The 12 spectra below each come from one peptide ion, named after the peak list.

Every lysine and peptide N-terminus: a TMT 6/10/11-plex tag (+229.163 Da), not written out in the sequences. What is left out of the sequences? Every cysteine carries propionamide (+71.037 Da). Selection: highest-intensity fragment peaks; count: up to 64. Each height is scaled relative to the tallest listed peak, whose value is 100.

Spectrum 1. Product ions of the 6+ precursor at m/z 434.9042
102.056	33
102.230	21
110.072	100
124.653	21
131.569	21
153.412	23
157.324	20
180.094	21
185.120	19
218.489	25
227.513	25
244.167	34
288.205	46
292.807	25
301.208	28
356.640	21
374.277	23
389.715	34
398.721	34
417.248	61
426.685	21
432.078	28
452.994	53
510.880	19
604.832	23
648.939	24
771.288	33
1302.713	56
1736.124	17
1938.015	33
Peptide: AQEHRDLEQKDEHLELR (confidence 90%)
Calculated monoisotopic mass: 2603.3822 Da | Mass error: -0.2 ppm | Explained intensity: 45%
Fragment annotation:
102.056	33 imm E
102.230	21 ?
110.072	100 imm H
124.653	21 ?
131.569	21 ?
153.412	23 ?
157.324	20 ?
180.094	21 ?
185.120	19 ?
218.489	25 ?
227.513	25 ?
244.167	34 ?
288.205	46 y(2)
292.807	25 ?
301.208	28 b(1)
356.640	21 ?
374.277	23 ?
389.715	34 y(6)-H2O 2+
398.721	34 y(6) 2+
417.248	61 y(3)
426.685	21 ?
432.078	28 ?
452.994	53 ?
510.880	19 ?
604.832	23 ?
648.939	24 ?
771.288	33 ?
1302.713	56 p 2+
1736.124	17 ?
1938.015	33 b(12)

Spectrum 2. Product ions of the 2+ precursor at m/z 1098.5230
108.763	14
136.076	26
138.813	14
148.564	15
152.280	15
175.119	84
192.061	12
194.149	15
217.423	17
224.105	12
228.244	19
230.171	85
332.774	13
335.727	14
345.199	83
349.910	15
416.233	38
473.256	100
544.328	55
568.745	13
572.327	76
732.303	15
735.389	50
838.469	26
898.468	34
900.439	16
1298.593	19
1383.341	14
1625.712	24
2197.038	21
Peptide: DAGVYYCLASNNYGMVR (confidence 90%)
Calculated monoisotopic mass: 2195.0343 Da | Mass error: -1.3 ppm | Explained intensity: 68%
Fragment annotation:
108.763	14 ?
136.076	26 imm Y
138.813	14 ?
148.564	15 ?
152.280	15 ?
175.119	84 y(1)
192.061	12 ?
194.149	15 ?
217.423	17 ?
224.105	12 ?
228.244	19 ?
230.171	85 whole tag
332.774	13 ?
335.727	14 ?
345.199	83 b(1)
349.910	15 ?
416.233	38 b(2)
473.256	100 b(3)
544.328	55 a(4)
568.745	13 ?
572.327	76 b(4)
732.303	15 ?
735.389	50 b(5)
838.469	26 ?
898.468	34 b(6)
900.439	16 ?
1298.593	19 y(11)
1383.341	14 ?
1625.712	24 ?
2197.038	21 ?

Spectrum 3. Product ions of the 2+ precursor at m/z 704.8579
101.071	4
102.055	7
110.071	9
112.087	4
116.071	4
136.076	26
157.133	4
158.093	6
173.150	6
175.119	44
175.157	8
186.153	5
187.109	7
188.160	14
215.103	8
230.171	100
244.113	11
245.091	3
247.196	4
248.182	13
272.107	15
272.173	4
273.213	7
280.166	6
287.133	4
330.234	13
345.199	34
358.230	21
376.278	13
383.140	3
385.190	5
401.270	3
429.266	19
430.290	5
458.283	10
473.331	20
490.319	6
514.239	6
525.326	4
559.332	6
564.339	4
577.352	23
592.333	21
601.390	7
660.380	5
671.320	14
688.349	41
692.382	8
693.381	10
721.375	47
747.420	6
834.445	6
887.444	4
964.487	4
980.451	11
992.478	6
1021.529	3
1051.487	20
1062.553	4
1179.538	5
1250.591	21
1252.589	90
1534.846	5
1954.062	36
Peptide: QAYEPCLER (confidence 99%)
Calculated monoisotopic mass: 1407.7019 Da | Mass error: -0.5 ppm | Explained intensity: 49%
Fragment annotation:
101.071	4 imm Q
102.055	7 imm E
110.071	9 ?
112.087	4 imm R-NH3
116.071	4 ?
136.076	26 imm Y
157.133	4 ?
158.093	6 y(1)-NH3
173.150	6 ?
175.119	44 y(1)
175.157	8 ?
186.153	5 ?
187.109	7 ?
188.160	14 ?
215.103	8 ?
230.171	100 whole tag
244.113	11 ?
245.091	3 ?
247.196	4 ?
248.182	13 ?
272.107	15 ?
272.173	4 ?
273.213	7 ?
280.166	6 ?
287.133	4 y(2)-NH3
330.234	13 a(1)
345.199	34 ?
358.230	21 b(1)
376.278	13 ?
383.140	3 ?
385.190	5 internal-PCL
401.270	3 a(2)
429.266	19 b(2)
430.290	5 ?
458.283	10 ?
473.331	20 ?
490.319	6 ?
514.239	6 internal-EPCL
525.326	4 ?
559.332	6 ?
564.339	4 a(3)
577.352	23 ?
592.333	21 b(3)
601.390	7 ?
660.380	5 ?
671.320	14 y(5)-NH3
688.349	41 y(5)
692.382	8 ?
693.381	10 a(4)
721.375	47 b(4)
747.420	6 ?
834.445	6 ?
887.444	4 ?
964.487	4 ?
980.451	11 y(7)
992.478	6 b(6)
1021.529	3 ?
1051.487	20 y(8)
1062.553	4 ?
1179.538	5 ?
1250.591	21 ?
1252.589	90 ?
1534.846	5 ?
1954.062	36 ?

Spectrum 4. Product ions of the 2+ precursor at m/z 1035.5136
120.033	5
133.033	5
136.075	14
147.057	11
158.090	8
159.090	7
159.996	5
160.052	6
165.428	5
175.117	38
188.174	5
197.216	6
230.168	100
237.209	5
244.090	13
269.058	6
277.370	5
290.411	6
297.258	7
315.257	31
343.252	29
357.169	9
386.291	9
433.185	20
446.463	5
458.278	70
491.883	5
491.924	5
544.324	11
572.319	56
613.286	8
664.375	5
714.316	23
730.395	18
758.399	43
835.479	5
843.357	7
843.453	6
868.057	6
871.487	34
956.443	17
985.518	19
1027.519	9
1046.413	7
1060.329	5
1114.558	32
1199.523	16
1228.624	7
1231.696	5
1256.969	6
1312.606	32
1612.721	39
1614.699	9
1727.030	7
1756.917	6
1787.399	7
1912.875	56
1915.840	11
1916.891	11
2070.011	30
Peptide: LDNWLNELETYCTR (confidence 99%)
Calculated monoisotopic mass: 2069.0091 Da | Mass error: +1.7 ppm | Explained intensity: 66%
Fragment annotation:
120.033	5 ?
133.033	5 ?
136.075	14 imm Y
147.057	11 ?
158.090	8 y(1)-NH3
159.090	7 imm W
159.996	5 ?
160.052	6 ?
165.428	5 ?
175.117	38 y(1)
188.174	5 ?
197.216	6 ?
230.168	100 whole tag
237.209	5 ?
244.090	13 internal-NE
269.058	6 ?
277.370	5 ?
290.411	6 ?
297.258	7 ?
315.257	31 a(1)
343.252	29 b(1)
357.169	9 ?
386.291	9 ?
433.185	20 y(3)-NH3
446.463	5 ?
458.278	70 b(2)
491.883	5 ?
491.924	5 ?
544.324	11 a(3)
572.319	56 b(3)
613.286	8 ?
664.375	5 ?
714.316	23 y(5)
730.395	18 ?
758.399	43 b(4)
835.479	5 ?
843.357	7 y(6)
843.453	6 ?
868.057	6 ?
871.487	34 b(5)
956.443	17 y(7)
985.518	19 b(6)
1027.519	9 ?
1046.413	7 ?
1060.329	5 ?
1114.558	32 b(7)
1199.523	16 y(9)
1228.624	7 ?
1231.696	5 ?
1256.969	6 ?
1312.606	32 y(10)
1612.721	39 y(12)
1614.699	9 ?
1727.030	7 ?
1756.917	6 ?
1787.399	7 ?
1912.875	56 ?
1915.840	11 ?
1916.891	11 ?
2070.011	30 ?

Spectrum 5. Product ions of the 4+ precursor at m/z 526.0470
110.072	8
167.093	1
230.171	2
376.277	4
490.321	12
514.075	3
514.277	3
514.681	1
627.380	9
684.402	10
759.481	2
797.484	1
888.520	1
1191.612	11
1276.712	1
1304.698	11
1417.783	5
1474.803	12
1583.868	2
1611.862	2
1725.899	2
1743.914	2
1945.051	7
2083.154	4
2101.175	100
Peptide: KGDECELLGHNK (confidence 99%)
Calculated monoisotopic mass: 2100.1606 Da | Mass error: -0.8 ppm | Explained intensity: 90%
Fragment annotation:
110.072	8 imm H
167.093	1 ?
230.171	2 whole tag
376.277	4 y(1)
490.321	12 y(2)
514.075	3 ?
514.277	3 ?
514.681	1 ?
627.380	9 y(3)
684.402	10 y(4)
759.481	2 b(3)
797.484	1 y(5)
888.520	1 b(4)
1191.612	11 b(6)
1276.712	1 ?
1304.698	11 b(7)
1417.783	5 b(8)
1474.803	12 b(9)
1583.868	2 a(10)
1611.862	2 b(10)
1725.899	2 b(11)
1743.914	2 ?
1945.051	7 ?
2083.154	4 ?
2101.175	100 p

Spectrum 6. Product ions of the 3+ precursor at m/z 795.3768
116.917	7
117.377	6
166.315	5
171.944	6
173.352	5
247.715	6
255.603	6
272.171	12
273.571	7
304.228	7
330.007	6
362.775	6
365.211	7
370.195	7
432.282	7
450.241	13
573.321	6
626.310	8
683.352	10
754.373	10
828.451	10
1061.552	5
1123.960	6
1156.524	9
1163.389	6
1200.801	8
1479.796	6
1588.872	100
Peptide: GAASGPSAAEEAGSEEAGPAGEPR (confidence 90%)
Calculated monoisotopic mass: 2383.1091 Da | Mass error: -0.2 ppm | Explained intensity: 19%
Fragment annotation:
116.917	7 ?
117.377	6 ?
166.315	5 ?
171.944	6 ?
173.352	5 ?
247.715	6 ?
255.603	6 ?
272.171	12 y(2)
273.571	7 ?
304.228	7 ?
330.007	6 ?
362.775	6 ?
365.211	7 ?
370.195	7 ?
432.282	7 ?
450.241	13 ?
573.321	6 b(5)
626.310	8 ?
683.352	10 y(7)
754.373	10 y(8)
828.451	10 b(8)
1061.552	5 ?
1123.960	6 ?
1156.524	9 y(12)
1163.389	6 ?
1200.801	8 ?
1479.796	6 ?
1588.872	100 ?

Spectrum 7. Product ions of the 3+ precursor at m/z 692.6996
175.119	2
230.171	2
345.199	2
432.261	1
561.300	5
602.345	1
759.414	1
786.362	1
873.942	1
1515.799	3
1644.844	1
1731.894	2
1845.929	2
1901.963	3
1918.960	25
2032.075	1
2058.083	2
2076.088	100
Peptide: DYMFSGLKDETVGR (confidence 90%)
Calculated monoisotopic mass: 2075.0763 Da | Mass error: +0.3 ppm | Explained intensity: 79%
Fragment annotation:
175.119	2 y(1)
230.171	2 whole tag
345.199	2 b(1)
432.261	1 y(4)
561.300	5 y(5)
602.345	1 y(9) 2+
759.414	1 ?
786.362	1 b(4)
873.942	1 ?
1515.799	3 b(9)
1644.844	1 b(10)
1731.894	2 y(13)
1845.929	2 ?
1901.963	3 b(13)
1918.960	25 ?
2032.075	1 ?
2058.083	2 ?
2076.088	100 p

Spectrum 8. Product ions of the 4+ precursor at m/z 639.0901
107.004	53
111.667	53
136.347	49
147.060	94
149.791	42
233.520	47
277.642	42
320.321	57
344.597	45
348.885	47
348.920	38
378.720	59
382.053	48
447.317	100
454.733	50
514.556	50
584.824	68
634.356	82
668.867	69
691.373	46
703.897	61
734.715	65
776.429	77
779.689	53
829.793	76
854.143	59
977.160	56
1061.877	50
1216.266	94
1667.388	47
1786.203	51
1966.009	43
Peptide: HFIEQGINVCLCQSYAK (confidence 90%)
Calculated monoisotopic mass: 2552.3285 Da | Mass error: +1.1 ppm | Explained intensity: 16%
Fragment annotation:
107.004	53 ?
111.667	53 ?
136.347	49 ?
147.060	94 ?
149.791	42 ?
233.520	47 ?
277.642	42 ?
320.321	57 ?
344.597	45 ?
348.885	47 ?
348.920	38 ?
378.720	59 b(4) 2+
382.053	48 ?
447.317	100 y(2)
454.733	50 ?
514.556	50 ?
584.824	68 b(8) 2+
634.356	82 b(9) 2+
668.867	69 ?
691.373	46 ?
703.897	61 ?
734.715	65 ?
776.429	77 ?
779.689	53 ?
829.793	76 ?
854.143	59 ?
977.160	56 ?
1061.877	50 ?
1216.266	94 ?
1667.388	47 ?
1786.203	51 ?
1966.009	43 ?

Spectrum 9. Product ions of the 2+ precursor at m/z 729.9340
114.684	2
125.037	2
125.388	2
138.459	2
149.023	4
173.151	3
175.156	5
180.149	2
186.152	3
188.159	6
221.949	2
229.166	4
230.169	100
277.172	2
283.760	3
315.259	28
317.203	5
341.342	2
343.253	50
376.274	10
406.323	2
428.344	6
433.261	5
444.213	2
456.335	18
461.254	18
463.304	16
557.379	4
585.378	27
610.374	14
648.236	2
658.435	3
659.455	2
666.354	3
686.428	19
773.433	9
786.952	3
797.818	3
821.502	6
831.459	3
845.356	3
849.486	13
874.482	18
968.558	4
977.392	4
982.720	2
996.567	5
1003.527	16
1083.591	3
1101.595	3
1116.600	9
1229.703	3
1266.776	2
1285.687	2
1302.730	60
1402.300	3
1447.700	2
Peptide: LIETYFSK (confidence 99%)
Calculated monoisotopic mass: 1457.8536 Da | Mass error: -0.1 ppm | Explained intensity: 67%
Fragment annotation:
114.684	2 ?
125.037	2 ?
125.388	2 ?
138.459	2 ?
149.023	4 ?
173.151	3 ?
175.156	5 ?
180.149	2 ?
186.152	3 ?
188.159	6 ?
221.949	2 ?
229.166	4 ?
230.169	100 whole tag
277.172	2 ?
283.760	3 ?
315.259	28 a(1)
317.203	5 ?
341.342	2 ?
343.253	50 b(1)
376.274	10 y(1)
406.323	2 ?
428.344	6 a(2)
433.261	5 ?
444.213	2 ?
456.335	18 b(2)
461.254	18 ?
463.304	16 y(2)
557.379	4 a(3)
585.378	27 b(3)
610.374	14 y(3)
648.236	2 ?
658.435	3 a(4)
659.455	2 ?
666.354	3 ?
686.428	19 b(4)
773.433	9 y(4)
786.952	3 ?
797.818	3 ?
821.502	6 ?
831.459	3 ?
845.356	3 ?
849.486	13 b(5)
874.482	18 y(5)
968.558	4 a(6)
977.392	4 ?
982.720	2 ?
996.567	5 b(6)
1003.527	16 y(6)
1083.591	3 b(7)
1101.595	3 ?
1116.600	9 y(7)
1229.703	3 ?
1266.776	2 ?
1285.687	2 ?
1302.730	60 ?
1402.300	3 ?
1447.700	2 ?

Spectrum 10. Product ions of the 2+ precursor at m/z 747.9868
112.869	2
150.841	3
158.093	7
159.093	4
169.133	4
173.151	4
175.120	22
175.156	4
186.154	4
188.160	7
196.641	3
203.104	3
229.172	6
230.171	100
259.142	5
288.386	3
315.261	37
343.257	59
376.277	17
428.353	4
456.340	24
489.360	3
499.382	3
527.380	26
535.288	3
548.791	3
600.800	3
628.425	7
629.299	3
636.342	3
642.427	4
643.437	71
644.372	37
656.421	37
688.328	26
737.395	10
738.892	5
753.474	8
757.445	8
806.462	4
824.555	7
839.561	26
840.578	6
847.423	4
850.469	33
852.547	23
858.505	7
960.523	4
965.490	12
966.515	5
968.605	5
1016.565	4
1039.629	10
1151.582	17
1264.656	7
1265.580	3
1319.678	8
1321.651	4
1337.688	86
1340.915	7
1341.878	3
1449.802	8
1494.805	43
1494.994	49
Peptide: LLAEPVPGIK (confidence 99%)
Calculated monoisotopic mass: 1493.9587 Da | Mass error: +0.2 ppm | Explained intensity: 46%
Fragment annotation:
112.869	2 ?
150.841	3 ?
158.093	7 ?
159.093	4 ?
169.133	4 ?
173.151	4 ?
175.120	22 ?
175.156	4 ?
186.154	4 ?
188.160	7 ?
196.641	3 ?
203.104	3 ?
229.172	6 ?
230.171	100 whole tag
259.142	5 ?
288.386	3 ?
315.261	37 a(1)
343.257	59 b(1)
376.277	17 y(1)
428.353	4 ?
456.340	24 b(2)
489.360	3 y(2)
499.382	3 a(3)
527.380	26 b(3)
535.288	3 ?
548.791	3 ?
600.800	3 ?
628.425	7 a(4)
629.299	3 ?
636.342	3 ?
642.427	4 ?
643.437	71 y(4)
644.372	37 ?
656.421	37 b(4)
688.328	26 ?
737.395	10 ?
738.892	5 ?
753.474	8 b(5)
757.445	8 ?
806.462	4 ?
824.555	7 ?
839.561	26 y(6)
840.578	6 ?
847.423	4 ?
850.469	33 ?
852.547	23 b(6)
858.505	7 ?
960.523	4 ?
965.490	12 ?
966.515	5 ?
968.605	5 y(7)
1016.565	4 ?
1039.629	10 ?
1151.582	17 ?
1264.656	7 ?
1265.580	3 ?
1319.678	8 ?
1321.651	4 ?
1337.688	86 ?
1340.915	7 ?
1341.878	3 ?
1449.802	8 ?
1494.805	43 ?
1494.994	49 ?

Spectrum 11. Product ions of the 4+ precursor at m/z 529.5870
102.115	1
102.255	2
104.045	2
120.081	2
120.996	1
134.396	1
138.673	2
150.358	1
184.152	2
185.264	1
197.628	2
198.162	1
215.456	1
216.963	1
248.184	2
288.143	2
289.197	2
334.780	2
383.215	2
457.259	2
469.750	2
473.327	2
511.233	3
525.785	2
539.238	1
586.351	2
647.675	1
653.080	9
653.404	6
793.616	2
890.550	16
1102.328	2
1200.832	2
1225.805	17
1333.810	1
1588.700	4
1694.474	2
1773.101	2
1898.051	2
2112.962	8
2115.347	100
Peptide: LPLLSKDNRFPK (confidence 90%)
Calculated monoisotopic mass: 2114.3184 Da | Mass error: +0.2 ppm | Explained intensity: 18%
Fragment annotation:
102.115	1 ?
102.255	2 ?
104.045	2 ?
120.081	2 imm F
120.996	1 ?
134.396	1 ?
138.673	2 ?
150.358	1 ?
184.152	2 ?
185.264	1 ?
197.628	2 ?
198.162	1 ?
215.456	1 ?
216.963	1 ?
248.184	2 ?
288.143	2 ?
289.197	2 ?
334.780	2 ?
383.215	2 ?
457.259	2 ?
469.750	2 ?
473.327	2 y(2)
511.233	3 ?
525.785	2 ?
539.238	1 ?
586.351	2 ?
647.675	1 ?
653.080	9 ?
653.404	6 ?
793.616	2 ?
890.550	16 y(5)
1102.328	2 ?
1200.832	2 ?
1225.805	17 b(7)
1333.810	1 ?
1588.700	4 ?
1694.474	2 ?
1773.101	2 y(11)
1898.051	2 ?
2112.962	8 ?
2115.347	100 ?

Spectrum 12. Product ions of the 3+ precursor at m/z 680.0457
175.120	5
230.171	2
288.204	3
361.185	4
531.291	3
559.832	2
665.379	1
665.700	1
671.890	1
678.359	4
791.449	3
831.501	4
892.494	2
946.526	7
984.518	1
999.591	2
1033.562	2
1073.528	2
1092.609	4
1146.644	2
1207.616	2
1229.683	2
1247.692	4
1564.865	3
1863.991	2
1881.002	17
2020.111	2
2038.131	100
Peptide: KEDDSLTIFGVAER (confidence 99%)
Calculated monoisotopic mass: 2037.1148 Da | Mass error: +0.2 ppm | Explained intensity: 79%
Fragment annotation:
175.120	5 y(1)
230.171	2 whole tag
288.204	3 ?
361.185	4 ?
531.291	3 y(5)
559.832	2 ?
665.379	1 ?
665.700	1 ?
671.890	1 b(8)-H2O 2+
678.359	4 y(6)
791.449	3 y(7)
831.501	4 b(3)
892.494	2 y(8)
946.526	7 b(4)
984.518	1 ?
999.591	2 ?
1033.562	2 b(5)
1073.528	2 ?
1092.609	4 y(10)
1146.644	2 b(6)
1207.616	2 ?
1229.683	2 b(7)-H2O
1247.692	4 b(7)
1564.865	3 b(10)
1863.991	2 ?
1881.002	17 ?
2020.111	2 ?
2038.131	100 p

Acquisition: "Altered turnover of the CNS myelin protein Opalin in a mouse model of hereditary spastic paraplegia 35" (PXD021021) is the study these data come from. Sample: Mus musculus. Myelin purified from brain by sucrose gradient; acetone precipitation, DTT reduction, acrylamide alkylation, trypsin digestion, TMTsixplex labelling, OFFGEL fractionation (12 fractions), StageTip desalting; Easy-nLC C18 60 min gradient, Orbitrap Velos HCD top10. Enzyme: trypsin. The peptides were measured on LTQ Orbitrap Velos. Processing: isotope clusters collapsed and converted to charge 1; other peaks left as measured.